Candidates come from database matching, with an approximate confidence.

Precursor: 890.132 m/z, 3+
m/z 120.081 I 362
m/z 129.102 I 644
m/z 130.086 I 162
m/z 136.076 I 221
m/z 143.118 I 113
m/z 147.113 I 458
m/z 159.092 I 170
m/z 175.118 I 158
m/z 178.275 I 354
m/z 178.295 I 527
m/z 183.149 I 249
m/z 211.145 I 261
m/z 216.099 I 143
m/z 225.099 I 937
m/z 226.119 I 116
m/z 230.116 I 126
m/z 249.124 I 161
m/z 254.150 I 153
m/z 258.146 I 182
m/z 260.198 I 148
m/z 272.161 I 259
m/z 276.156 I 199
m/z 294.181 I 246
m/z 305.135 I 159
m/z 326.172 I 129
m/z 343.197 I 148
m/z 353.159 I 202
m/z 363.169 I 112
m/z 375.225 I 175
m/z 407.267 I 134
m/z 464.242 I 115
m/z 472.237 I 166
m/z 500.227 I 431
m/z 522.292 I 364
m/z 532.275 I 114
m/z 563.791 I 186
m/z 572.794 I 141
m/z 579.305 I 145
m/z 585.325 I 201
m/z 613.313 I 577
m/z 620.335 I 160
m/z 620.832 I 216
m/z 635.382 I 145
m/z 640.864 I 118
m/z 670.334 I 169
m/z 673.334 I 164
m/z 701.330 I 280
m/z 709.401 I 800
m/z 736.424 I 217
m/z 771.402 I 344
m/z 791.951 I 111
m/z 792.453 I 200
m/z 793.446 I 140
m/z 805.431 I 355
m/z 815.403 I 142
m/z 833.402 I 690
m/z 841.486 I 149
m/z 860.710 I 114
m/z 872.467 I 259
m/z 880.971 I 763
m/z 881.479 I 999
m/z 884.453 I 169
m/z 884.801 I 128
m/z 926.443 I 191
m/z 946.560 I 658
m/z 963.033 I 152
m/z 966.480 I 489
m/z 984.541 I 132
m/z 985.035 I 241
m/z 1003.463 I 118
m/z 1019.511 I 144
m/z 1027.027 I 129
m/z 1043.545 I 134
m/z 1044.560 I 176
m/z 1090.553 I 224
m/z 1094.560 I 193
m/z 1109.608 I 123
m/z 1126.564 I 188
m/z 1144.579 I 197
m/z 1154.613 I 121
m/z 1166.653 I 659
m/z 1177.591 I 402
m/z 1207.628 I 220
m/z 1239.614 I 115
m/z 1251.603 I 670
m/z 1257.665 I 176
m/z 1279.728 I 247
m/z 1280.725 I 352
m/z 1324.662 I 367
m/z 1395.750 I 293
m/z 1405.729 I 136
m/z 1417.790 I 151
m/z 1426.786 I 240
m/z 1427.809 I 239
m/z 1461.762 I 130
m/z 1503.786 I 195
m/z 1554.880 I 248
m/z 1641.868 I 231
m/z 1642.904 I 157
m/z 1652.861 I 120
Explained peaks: 147.11 -> y1+ +K; 260.20 -> y2+ +L; 407.27 -> y3+ +F; 522.29 -> y4+ +D; 579.31 -> y5+ +G; 966.48 -> y8+ +NC[+57.0215]I; 1094.56 -> y9+ +K; 1417.79 -> y12+ +PLL; 709.40 -> y12++; 984.54 -> y17++; 249.12 -> b2+ +FT; 701.33 -> b6+; 926.44 -> b8+ +PQ; 1251.60 -> b11+ +PID; 1461.76 -> b13+ +PL; 129.10 -> y1-H2O+; 130.09 -> y1-NH3+; 1044.56 -> y18-NH3++; 673.33 -> a6+; 884.45 -> p-NH3+++; 326.17 -> internal-PID; 120.08 -> immonium F; 985.04 -> y17++ isotope
ID: FTISDHPQPIDPLLKNC[+57.0215]IGDFLK, probability 99%
Formula: C122H190N30O35S; Theoretical neutral mass: 2667.3731 Da; Share of listed intensity explained: 25%; Organism: Mus musculus

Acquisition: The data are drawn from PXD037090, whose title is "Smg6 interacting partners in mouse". Species sampled: Mus musculus. Recorded for this sample: material: chromatoid body from testis; genotype: control (Smg6 floxed, Ngn3-Cre negative); extract: DDX4 immunoprecipitation (chromatoid body isolation). enzyme=trypsin. Instrument: LTQ Orbitrap Elite, HCD.